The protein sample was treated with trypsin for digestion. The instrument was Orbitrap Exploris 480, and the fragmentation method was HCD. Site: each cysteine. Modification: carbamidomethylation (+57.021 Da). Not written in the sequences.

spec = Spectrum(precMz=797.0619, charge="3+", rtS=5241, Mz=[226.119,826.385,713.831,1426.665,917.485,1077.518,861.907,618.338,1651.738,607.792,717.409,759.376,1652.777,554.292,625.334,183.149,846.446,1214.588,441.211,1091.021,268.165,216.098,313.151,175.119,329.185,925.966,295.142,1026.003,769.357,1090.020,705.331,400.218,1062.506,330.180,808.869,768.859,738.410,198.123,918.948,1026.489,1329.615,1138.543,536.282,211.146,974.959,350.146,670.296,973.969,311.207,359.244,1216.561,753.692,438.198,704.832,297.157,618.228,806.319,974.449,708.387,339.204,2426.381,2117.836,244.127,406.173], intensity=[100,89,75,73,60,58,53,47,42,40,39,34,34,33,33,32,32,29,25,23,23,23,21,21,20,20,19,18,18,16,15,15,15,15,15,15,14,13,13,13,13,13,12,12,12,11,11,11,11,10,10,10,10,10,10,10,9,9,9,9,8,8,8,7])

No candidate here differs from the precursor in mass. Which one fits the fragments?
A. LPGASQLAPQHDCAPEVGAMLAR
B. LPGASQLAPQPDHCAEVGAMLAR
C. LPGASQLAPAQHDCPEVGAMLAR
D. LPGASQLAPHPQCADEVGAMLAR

Which one? B, LPGASQLAPQPDHCAEVGAMLAR. b and y ion matches: 18 for A, 23 for B, 16 for C and 16 for D.

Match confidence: confident
Explained peaks: 175.119 [y1]; 183.149 [a2]; 198.123 [internal PQ-CO]; 211.146 [b2]; 216.098 [internal SQ]; 226.119 [internal PQ]; 268.165 [b3]; 297.157 [internal APQ]; 311.207 [a4]; 313.151 [internal PGAS]; 339.204 [b4]; 350.146 [internal PDH]; 359.244 [y3]; 400.218 [internal ASQL]; 438.198 [internal PQPD]; 441.211 [internal PGASQ]; 536.282 [b6-H2O]; 554.292 [b6]; 607.792 [y11++]; 618.338 [y6]; 704.832 [y13-H2O++]; 705.331 [y13-NH3++]; 713.831 [y13++]; 717.409 [y7]; 738.410 [b8]; 768.859 [y14-H2O++]; 769.357 [y14-NH3++]; 826.385 [y15++]; 846.446 [y8]; 861.907 [y16++]; 917.485 [y9]; 973.969 [y18-NH3++]; 1026.003 [y19++]; 1077.518 [y10]; 1090.020 [y21++]; 1138.543 [y22++]; 1214.588 [y11]; 1329.615 [y12]; 1426.665 [y13]; 1651.738 [y15]